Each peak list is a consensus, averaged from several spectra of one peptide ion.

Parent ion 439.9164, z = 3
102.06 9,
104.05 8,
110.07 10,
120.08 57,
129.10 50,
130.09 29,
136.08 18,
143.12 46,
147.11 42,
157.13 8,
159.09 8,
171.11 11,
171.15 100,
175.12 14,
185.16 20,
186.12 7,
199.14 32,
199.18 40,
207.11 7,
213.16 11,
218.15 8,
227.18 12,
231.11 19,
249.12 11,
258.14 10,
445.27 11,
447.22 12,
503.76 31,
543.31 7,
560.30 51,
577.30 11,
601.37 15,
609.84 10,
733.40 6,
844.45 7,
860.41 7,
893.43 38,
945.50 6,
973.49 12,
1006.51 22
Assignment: VVLLC[Carbamidomethyl]RPGFEK
Posterior probability: 0.99
Formula: C60H100N16O15S | Calculated monoisotopic mass: 1316.7275 Da | Explained intensity: 72% | Backbone bonds with an ion: 7 of 10 | Protein's organism: Escherichia coli | Residues whose order the peaks leave open: P7-E10
Interpreted peaks: 102.06 = immonium E, 120.08 = immonium F, 129.10 = y1-H2O, 130.09 = y1-NH3, 147.11 = y1, 171.15 = a2, 185.16 = internal-VL-CO, 199.14 = b2, 199.18 = internal-LL-CO, 213.16 = internal-VL, 227.18 = internal-LL, 258.14 = y2-H2O, 447.22 = y7++, 503.76 = y8++, 543.31 = internal-LLC[Carbamidomethyl]R, 560.30 = y9++, 577.30 = y5, 609.84 = y10++, 733.40 = y6, 893.43 = y7, 1006.51 = y8

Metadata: This one is from Escherichia coli. Fragmentation was done with HCD.